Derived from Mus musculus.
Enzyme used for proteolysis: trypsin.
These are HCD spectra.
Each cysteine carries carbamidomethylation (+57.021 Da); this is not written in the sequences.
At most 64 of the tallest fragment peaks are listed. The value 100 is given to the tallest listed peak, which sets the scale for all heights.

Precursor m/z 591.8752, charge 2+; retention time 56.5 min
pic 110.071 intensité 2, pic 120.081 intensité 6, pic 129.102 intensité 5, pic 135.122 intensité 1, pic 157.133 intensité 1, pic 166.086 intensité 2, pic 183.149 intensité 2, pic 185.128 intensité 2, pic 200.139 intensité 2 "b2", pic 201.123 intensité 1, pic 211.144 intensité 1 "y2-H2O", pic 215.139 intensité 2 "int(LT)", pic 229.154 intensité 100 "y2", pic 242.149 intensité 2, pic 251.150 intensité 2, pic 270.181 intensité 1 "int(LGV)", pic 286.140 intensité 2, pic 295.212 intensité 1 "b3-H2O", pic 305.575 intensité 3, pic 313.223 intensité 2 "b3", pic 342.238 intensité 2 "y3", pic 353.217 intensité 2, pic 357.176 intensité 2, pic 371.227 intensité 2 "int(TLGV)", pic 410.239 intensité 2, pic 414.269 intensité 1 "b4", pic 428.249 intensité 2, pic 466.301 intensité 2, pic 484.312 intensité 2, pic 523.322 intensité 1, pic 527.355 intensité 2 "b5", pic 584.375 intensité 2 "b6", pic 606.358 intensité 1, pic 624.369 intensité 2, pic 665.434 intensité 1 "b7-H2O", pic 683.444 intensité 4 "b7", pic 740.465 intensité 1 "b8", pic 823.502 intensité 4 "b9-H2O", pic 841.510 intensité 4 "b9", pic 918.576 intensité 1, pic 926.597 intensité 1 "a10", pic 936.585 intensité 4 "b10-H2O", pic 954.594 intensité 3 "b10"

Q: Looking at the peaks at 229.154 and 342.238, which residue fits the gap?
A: Observed 113.084, residue mass 113.084, matched to leucine or isoleucine (L/I).

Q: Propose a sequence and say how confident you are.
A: AKLTLGVGTLPL (confidence 99%)

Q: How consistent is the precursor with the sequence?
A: The deviation from the calculated m/z of 591.8765 is -2.1 ppm.